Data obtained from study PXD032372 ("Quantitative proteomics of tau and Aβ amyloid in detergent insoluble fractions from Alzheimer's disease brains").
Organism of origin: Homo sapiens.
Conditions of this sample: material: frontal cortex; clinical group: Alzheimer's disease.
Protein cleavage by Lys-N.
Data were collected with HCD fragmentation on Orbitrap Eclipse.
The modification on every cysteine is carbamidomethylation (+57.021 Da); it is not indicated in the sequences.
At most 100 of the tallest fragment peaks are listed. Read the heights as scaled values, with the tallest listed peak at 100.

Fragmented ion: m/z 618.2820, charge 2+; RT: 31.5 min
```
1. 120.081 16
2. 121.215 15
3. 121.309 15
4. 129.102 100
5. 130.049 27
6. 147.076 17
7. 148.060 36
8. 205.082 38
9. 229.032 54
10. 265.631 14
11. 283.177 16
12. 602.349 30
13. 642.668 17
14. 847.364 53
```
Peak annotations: y1 = 148.060 | y2 = 205.082 | b8 = 847.364 | y1-H2O = 130.049
Top hit: KAAMDNSEIAGE
ID confidence: 90%
PTMs: none
Bonds covered: 3 of 11
From protein: MICOS complex subunit MIC60 (IMMT, Q16891)
Location: 257-268
Neutral mass: 1234.549 Da
Stretches of unproven order: K1-E8, I9-A10